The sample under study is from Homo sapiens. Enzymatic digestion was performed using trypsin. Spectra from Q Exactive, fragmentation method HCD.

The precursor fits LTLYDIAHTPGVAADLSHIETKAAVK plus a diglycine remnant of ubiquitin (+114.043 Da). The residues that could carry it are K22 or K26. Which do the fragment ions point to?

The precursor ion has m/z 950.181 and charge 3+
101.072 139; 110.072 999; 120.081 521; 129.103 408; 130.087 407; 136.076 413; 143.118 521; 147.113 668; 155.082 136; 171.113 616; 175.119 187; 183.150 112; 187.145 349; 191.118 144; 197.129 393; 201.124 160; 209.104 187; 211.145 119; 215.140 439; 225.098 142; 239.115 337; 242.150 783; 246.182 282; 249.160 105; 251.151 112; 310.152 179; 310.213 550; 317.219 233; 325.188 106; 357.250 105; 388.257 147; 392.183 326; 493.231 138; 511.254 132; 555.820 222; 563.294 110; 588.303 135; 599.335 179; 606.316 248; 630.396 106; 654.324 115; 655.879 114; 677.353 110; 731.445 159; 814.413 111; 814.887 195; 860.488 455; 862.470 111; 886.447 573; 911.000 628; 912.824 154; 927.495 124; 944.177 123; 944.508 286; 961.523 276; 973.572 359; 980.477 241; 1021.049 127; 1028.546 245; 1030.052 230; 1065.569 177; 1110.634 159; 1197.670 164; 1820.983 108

Localization to K22 is in line with y1 at 147.113, y2 at 246.182 and y3 at 317.219; localization to K26 is not. The peptide is LTLYDIAHTPGVAADLSHIETK(gg)AAVK; the site is K22.

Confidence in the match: firm, 99%
Fragment matches: imm H at 110.072; int(VAA) at 242.150; y1 at 147.113; y17++ at 911.000; int(VA) at 171.113; b3-H2O at 310.213; int(VA-CO) at 143.118; y7 at 860.488; b2 at 215.140; imm Y at 136.076; y1-H2O at 129.103; y1-NH3 at 130.087; b2-H2O at 197.129; y8 at 973.572; a2 at 187.145; int(HT) at 239.115; int(LYD) at 392.183; p-NH3+++ at 944.508; y2 at 246.182; y18++ at 961.523; b5 at 606.316; b9 at 1028.546; y3 at 317.219; y19++ at 1030.052; y9++ at 555.820; int(AH) at 209.104; int(AHT) at 310.152; y10++ at 599.335; y20++ at 1065.569; y10 at 1197.670; int(LS) at 201.124; y6 at 731.445; y9 at 1110.634; y4 at 388.257; int(SH) at 225.098; int(TLYD) at 493.231; int(PG) at 155.082; b5-H2O at 588.303; int(PGVAAD) at 511.254; y19-H2O++ at 1021.049; b8 at 927.495; p-H2O+++ at 944.177; y11++ at 655.879; int(HI) at 251.151; y16++ at 862.470; y17 at 1820.983; int(PGVA) at 325.188; y5 at 630.396